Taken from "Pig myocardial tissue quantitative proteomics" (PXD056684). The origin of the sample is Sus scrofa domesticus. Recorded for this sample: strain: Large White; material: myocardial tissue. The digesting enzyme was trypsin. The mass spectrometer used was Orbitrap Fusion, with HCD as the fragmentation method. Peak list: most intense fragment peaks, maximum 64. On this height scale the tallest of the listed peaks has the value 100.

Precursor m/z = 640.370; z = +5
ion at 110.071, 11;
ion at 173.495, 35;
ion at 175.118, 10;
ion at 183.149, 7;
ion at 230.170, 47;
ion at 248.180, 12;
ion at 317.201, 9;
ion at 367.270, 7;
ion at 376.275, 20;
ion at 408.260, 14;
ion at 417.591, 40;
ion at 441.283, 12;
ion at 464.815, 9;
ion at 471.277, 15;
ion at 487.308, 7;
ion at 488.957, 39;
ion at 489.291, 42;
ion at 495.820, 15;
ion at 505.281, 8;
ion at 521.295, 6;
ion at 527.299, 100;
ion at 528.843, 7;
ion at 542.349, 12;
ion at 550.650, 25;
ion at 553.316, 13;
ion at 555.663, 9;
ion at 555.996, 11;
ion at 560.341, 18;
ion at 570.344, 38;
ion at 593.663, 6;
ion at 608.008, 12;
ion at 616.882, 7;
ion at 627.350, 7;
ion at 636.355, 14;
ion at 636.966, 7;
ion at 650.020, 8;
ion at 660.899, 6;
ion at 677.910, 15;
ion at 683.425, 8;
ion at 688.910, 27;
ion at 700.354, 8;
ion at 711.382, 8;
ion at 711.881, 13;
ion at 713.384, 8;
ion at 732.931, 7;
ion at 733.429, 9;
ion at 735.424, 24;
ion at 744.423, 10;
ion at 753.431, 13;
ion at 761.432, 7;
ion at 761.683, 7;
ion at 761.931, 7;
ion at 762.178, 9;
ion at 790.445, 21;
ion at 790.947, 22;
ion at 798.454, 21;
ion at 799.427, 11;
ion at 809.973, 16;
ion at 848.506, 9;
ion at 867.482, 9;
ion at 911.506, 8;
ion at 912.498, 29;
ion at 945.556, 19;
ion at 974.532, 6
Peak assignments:
110.071: Imm-H
230.170: whole tag
367.270: y(2)^2
376.275: y(1)
417.591: b(6)^3
464.815: b(4)^2
487.308: y(4)-17^2
488.957: b(8)^3
489.291: b(8)^3+i
495.820: y(4)^2
527.299: b(9)^3
528.843: b(5)^2
560.341: y(5)^2
608.008: b(11)^3
616.882: y(6)^2
636.966: prec-17^5
650.020: y(13)^3
688.910: y(8)^2
732.931: b(8)^2
733.429: b(8)^2+i
744.423: y(9)-18^2
753.431: y(9)^2
790.445: b(9)^2
790.947: b(9)^2+i
809.973: y(10)^2
867.482: y(11)^2
911.506: b(11)^2
974.532: y(13)^2
Rank 1: (+229.16)-VK(+229.16)LEQH(+57.02)VDDLEGSLEQEK(+229.16)K(+229.16)
Match probability: 90%
Alternative assignments: none
Modifications: a TMT 6/10/11-plex tag on the N-terminus, a TMT 6/10/11-plex tag on K2, carbamidomethylation on H6, a TMT 6/10/11-plex tag on K18 and a TMT 6/10/11-plex tag on K19
Molecular formula: C129[13C]16H241N31[15N]4O44
Explained intensity: 54%
Precursor neutral mass: 3196.814 Da
Order not shown by the fragments: V1-E4, V7-D8, G12-S13, Q16-E17